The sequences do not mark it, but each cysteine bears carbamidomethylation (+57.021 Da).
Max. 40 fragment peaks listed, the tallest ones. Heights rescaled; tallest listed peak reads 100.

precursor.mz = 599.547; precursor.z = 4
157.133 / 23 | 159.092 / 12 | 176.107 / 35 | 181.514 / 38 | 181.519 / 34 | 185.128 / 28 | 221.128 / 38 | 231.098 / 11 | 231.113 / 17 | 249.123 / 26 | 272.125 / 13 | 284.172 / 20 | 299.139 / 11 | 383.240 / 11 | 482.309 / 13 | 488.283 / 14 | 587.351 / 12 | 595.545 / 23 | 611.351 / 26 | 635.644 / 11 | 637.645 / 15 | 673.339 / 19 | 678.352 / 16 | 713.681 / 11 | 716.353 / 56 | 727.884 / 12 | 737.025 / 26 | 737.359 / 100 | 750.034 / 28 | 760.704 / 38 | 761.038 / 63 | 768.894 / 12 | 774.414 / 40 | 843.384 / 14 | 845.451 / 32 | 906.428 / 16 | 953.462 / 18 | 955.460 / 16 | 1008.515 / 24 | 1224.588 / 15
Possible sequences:
1. FTELYDRAEVYYAYEVVHK	high
Mods: none
Elemental formula: C113H159N25O33
Monoisotopic mass: 2394.1532 Da
Backbone bonds with an ion: 12 of 18
Protein match: Intraflagellar transport protein 122 homolog (IFT122, H9CTG6)
Protein positions: 893-911
Neutral mass: 2394.159 Da
Residues whose order the peaks leave open: Y5-V10, H18-K19
Ions assigned: 221.128 a_2, 231.113 b_2-H2O, 249.123 b_2, 284.172 y_2, 383.240 y_3, 482.309 y_4, 611.351 y_5, 635.644 y_15 3+, 673.339 y_16 3+, 716.353 y_17 3+, 750.034 y_18 3+, 774.414 y_6, 845.451 y_7, 1008.515 y_8, 1224.588 b_10

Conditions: Biological source: Chlamydomonas reinhardtii. Enzymatic digestion was performed using trypsin. What were the spectra measured on? Orbitrap Eclipse.